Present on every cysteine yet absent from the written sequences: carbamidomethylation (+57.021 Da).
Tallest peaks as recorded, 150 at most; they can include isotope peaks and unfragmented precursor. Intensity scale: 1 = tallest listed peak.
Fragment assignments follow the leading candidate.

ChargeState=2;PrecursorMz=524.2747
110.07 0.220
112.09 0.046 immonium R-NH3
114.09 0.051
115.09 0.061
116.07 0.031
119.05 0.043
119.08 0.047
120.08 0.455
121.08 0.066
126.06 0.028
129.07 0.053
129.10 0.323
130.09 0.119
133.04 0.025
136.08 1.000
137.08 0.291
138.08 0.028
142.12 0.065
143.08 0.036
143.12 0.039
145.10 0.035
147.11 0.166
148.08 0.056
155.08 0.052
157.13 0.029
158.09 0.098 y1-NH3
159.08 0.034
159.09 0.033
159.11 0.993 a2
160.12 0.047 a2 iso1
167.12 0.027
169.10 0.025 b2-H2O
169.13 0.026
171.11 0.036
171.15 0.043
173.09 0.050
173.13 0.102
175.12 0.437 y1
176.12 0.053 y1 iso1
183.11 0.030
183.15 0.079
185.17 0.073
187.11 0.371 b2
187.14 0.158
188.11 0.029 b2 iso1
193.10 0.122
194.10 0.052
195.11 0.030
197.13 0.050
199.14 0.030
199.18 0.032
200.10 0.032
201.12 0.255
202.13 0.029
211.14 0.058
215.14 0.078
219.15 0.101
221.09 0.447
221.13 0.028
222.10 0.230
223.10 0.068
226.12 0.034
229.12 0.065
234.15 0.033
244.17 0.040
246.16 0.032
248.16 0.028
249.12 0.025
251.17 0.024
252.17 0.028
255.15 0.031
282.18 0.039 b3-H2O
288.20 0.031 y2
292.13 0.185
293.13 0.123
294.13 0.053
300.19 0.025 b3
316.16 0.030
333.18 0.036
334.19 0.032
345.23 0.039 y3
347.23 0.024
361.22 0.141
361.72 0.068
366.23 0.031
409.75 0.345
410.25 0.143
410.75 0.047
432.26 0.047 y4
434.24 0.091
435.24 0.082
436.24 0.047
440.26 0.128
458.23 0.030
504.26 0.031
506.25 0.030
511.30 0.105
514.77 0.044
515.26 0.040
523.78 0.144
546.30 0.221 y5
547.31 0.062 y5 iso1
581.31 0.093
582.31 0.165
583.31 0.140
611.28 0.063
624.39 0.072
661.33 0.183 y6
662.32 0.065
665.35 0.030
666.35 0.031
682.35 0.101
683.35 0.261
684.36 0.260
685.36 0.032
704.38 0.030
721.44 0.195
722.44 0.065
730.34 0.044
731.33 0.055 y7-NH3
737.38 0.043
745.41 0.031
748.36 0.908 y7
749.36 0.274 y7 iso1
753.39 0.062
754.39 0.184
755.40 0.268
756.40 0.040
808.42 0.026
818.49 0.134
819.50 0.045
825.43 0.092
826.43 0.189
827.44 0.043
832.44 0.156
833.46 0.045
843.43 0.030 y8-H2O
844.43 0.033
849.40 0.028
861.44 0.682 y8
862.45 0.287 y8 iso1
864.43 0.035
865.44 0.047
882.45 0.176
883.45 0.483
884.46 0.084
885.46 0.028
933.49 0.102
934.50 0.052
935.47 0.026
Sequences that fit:
1. SVISDNSGLR (99%)
Modifications: none | Explained intensity: 29% | Backbone bonds with an ion: 8 of 9 | Source protein: Laminin subunit alpha-3 (LAMA3, Q16787) | Organism: Homo sapiens | Order not shown by the fragments: S1-V2

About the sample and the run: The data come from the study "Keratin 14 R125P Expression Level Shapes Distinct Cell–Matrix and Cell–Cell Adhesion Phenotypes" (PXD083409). The sample was obtained from Homo sapiens. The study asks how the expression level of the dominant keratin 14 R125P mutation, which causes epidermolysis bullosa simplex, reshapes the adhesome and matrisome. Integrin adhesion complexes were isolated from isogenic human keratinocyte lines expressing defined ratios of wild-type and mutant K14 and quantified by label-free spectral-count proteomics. The sample: material: integrin adhesion complexes from keratinocytes; time: 72 h culture; extract: DTBP-crosslinked integrin adhesion complex isolation, in-gel trypsin digestion. Digestion of the proteins employed trypsin. Spectra from Q Exactive HF.